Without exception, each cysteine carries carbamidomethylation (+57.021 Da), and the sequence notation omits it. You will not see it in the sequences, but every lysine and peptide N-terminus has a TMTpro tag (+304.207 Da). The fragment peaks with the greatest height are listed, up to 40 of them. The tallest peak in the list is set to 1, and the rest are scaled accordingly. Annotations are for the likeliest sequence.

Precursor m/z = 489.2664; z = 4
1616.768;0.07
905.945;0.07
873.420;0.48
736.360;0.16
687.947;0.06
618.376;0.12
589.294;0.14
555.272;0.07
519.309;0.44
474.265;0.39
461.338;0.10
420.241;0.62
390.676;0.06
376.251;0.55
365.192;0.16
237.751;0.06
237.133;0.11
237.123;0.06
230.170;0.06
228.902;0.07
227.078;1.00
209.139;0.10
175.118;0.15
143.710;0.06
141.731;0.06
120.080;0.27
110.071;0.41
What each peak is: 175.118 is y1 +R, 474.265 is y4 +GLE, 589.294 is y5 +D, 736.360 is y6 +F, 873.420 is y7 +H, 555.272 is y9++ +HV, 420.241 is b1 +D, 519.309 is b2 +V, 618.376 is b3 +V, 209.139 is internal HV-CO, 237.133 is internal HV, 365.192 is internal VQH, 110.071 is Imm-H, 120.080 is Imm-F
Likeliest peptide: DVVVQHVHFDGLER [99%]
Mods: only the fixed ones
Chemical formula: C81[13C]7H137N23[15N]2O25
Monoisotopic mass: 1953.0393 Da
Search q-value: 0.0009
Protein match: Sorting and assembly machinery component 50 homolog (Samm50, Q6AXV4)
Organism: Rattus norvegicus
Neutral mass: 1953.036 Da

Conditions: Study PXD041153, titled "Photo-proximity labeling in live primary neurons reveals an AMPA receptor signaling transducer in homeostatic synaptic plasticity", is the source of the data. The sample was sourced from Rattus norvegicus. Proteins were digested with trypsin. What were the spectra measured on? Orbitrap Exploris 480. Where isotope peaks gave a fragment's charge, it was converted to its singly charged m/z.